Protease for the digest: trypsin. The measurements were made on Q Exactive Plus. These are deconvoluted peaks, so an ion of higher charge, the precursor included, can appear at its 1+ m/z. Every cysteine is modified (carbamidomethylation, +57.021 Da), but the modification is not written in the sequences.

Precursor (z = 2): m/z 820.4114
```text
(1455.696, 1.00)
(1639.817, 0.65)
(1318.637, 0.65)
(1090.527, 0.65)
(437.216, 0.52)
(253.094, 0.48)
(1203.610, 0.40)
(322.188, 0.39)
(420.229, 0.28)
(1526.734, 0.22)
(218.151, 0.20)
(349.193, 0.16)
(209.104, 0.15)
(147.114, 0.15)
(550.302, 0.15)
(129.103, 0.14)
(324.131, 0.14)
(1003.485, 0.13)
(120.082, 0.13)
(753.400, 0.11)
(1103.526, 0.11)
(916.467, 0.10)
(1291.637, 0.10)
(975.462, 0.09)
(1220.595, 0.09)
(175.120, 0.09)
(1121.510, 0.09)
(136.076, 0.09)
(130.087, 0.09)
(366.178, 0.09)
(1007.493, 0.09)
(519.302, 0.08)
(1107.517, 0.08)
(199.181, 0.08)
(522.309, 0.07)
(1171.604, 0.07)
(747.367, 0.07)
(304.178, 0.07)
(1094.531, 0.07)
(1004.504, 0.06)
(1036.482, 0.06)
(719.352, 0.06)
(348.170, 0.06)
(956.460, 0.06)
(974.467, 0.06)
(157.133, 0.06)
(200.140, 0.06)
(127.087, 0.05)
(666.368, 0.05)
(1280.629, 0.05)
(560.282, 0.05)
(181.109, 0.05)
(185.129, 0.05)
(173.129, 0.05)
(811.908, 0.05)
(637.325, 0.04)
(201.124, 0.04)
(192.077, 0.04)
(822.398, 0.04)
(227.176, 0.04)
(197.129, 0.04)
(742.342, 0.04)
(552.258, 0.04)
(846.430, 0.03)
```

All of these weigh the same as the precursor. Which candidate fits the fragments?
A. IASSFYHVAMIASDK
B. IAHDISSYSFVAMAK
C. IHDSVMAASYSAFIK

Answer: B (IAHDISSYSFVAMAK). Count the b and y ions that match: 8 for A, 23 for B and 4 for C.

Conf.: 0.99
What each peak is: F immonium at 120.08 | y1-H2O at 129.10 | y1-NH3 at 130.09 | Y immonium at 136.08 | y1 at 147.11 | a2 at 157.13 | internal AH-CO at 181.11 | b2 at 185.13 | y2-H2O at 200.14 | y2-NH3 at 201.12 | internal AH at 209.10 | y2 at 218.15 | internal HD at 253.09 | b3-H2O at 304.18 | b3 at 322.19 | internal AHD at 324.13 | y3 at 349.19 | internal HDI at 366.18 | y4 at 420.23 | b4 at 437.22 | y5 at 519.30 | a5 at 522.31 | b5 at 550.30 | b10-H2O^2 at 552.26 | b6 at 637.33 | y6 at 666.37 | y13-H2O^2 at 719.35 | b14^2 at 747.37 | y7 at 753.40 | precursor-NH3^2 at 811.91 | y8 at 916.47 | b9-H2O at 956.46 | b9 at 974.47 | y9 at 1003.49 | y10 at 1090.53 | b10-H2O at 1103.53 | y11 at 1203.61 | b11 at 1220.60 | b12 at 1291.64 | y12 at 1318.64 | y13 at 1455.70 | y14 at 1526.73 | precursor at 1639.82